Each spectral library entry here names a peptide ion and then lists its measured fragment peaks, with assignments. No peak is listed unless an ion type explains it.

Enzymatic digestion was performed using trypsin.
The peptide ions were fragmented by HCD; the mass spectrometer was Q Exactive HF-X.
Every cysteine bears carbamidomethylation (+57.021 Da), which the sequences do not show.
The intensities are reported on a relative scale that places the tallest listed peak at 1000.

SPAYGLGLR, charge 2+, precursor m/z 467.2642
136.076 / 515 (imm(Y));
157.098 / 423 (a2);
158.092 / 145 (y1-NH3);
175.120 / 1000 (y1);
185.093 / 471 (b2);
238.119 / 92 (b3-H2O);
256.130 / 269 (b3);
271.177 / 153 (y2-NH3);
288.204 / 463 (y2);
345.227 / 93 (y3);
391.201 / 99 (internal-YGLG);
423.747 / 151 (y8 2+);
515.332 / 485 (y5);
678.397 / 514 (y6);
749.434 / 527 (y7)
Certainty: 99%

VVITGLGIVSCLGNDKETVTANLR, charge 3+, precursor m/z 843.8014
143.118 / 87 (internal-GL-CO);
171.114 / 113 (internal-GL);
171.150 / 848 (a2);
175.120 / 184 (y1);
185.166 / 83 (internal-VI-CO);
187.145 / 111 (internal-IT-CO);
197.129 / 53 (internal-IT-H2O);
199.145 / 1000 (b2);
201.124 / 87 (internal-TV);
213.161 / 56 (internal-VI);
215.140 / 182 (internal-IT);
228.135 / 77 (internal-NL);
254.151 / 148 (internal-ITG-H2O);
270.183 / 69 (internal-GIV);
272.162 / 156 (internal-ITG);
312.229 / 145 (b3);
329.184 / 108 (internal-TGLG);
341.220 / 97 (internal-GLGI);
357.214 / 68 (internal-GIVS);
371.231 / 125 (internal-VITG);
402.248 / 56 (y3);
413.277 / 77 (b4);
452.291 / 61 (b5-H2O);
470.301 / 137 (b5);
473.286 / 78 (y4);
574.334 / 200 (y5);
673.406 / 189 (y6);
774.452 / 135 (y7);
795.903 / 73 (y14 2+);
839.419 / 253 (y15 2+);
888.955 / 271 (y16 2+);
903.492 / 111 (y8);
945.497 / 96 (y17 2+);
965.501 / 52 (y18-NH3 2+);
974.008 / 373 (y18 2+);
1030.551 / 81 (y19 2+);
1059.059 / 206 (y20 2+);
1109.588 / 210 (y21 2+);
1146.618 / 51 (y10);
1166.136 / 106 (y22 2+);
1317.682 / 186 (y12);
1430.764 / 66 (y13);
1677.831 / 94 (y15)
Certainty: 99%

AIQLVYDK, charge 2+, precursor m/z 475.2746
129.103 / 545 (y1-H2O);
130.087 / 348 (y1-NH3);
136.076 / 485 (imm(Y));
147.113 / 574 (y1);
157.134 / 1000 (a2);
185.129 / 256 (b2);
185.165 / 80 (internal-LV-CO);
213.160 / 64 (internal-LV);
214.155 / 94 (internal-IQ-CO);
242.151 / 174 (internal-IQ);
244.130 / 80 (y2-H2O);
262.142 / 231 (y2);
313.188 / 119 (b3);
341.222 / 107 (internal-QLV);
374.208 / 163 (y6-H2O 2+);
425.205 / 438 (y3);
524.273 / 222 (y4);
637.360 / 212 (y5);
747.413 / 83 (y6-H2O);
748.394 / 236 (y6-NH3);
765.418 / 221 (y6)
Certainty: 99%